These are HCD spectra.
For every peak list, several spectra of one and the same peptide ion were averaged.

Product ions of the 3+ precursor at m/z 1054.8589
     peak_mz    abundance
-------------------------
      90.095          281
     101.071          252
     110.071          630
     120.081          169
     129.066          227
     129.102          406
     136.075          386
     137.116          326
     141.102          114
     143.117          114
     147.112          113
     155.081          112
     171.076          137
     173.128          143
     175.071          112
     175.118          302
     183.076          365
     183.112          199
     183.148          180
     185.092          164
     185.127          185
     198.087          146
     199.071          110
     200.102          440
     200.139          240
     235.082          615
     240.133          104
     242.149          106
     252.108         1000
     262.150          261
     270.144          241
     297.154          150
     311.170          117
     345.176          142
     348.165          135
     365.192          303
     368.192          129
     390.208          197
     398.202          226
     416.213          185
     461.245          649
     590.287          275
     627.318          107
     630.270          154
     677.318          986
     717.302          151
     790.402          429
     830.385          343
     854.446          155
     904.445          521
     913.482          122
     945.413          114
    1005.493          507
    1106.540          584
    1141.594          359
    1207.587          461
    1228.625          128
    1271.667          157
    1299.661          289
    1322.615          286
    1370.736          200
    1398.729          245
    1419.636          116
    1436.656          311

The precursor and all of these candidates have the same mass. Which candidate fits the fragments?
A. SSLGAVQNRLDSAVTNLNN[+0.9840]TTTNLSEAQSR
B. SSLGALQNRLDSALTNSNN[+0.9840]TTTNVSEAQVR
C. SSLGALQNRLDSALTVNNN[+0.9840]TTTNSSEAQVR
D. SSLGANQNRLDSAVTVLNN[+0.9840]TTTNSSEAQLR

A.

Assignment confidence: highly likely, 90%
Also possible: SSLGAVQNRLDSAVTNLN[+0.9840]NTTTNLSEAQSR [less likely, 5%]
What each peak is, taking the likeliest candidate: 677.32 = y6, 461.25 = y4, 1106.54 = y10, 904.45 = y8, 1005.49 = y9, 1207.59 = y11, 200.10 = AQ internal, 790.40 = y7, 1141.59 = b11, 1436.66 = y13, 175.12 = y1, 1299.66 = b13, 1322.62 = y12, 590.29 = y5, 262.15 = y2, 101.07 = imm. Q, 1398.73 = b14, 270.14 = b3-H2O, 129.07 = GA internal, 398.20 = b5-H2O, 1370.74 = a14, 390.21 = y3, 416.21 = b5, 1271.67 = a13, 345.18 = b4, 1228.63 = b12, 913.48 = b9, 1419.64 = y13-NH3, 175.07 = b2, 242.15 = LGA internal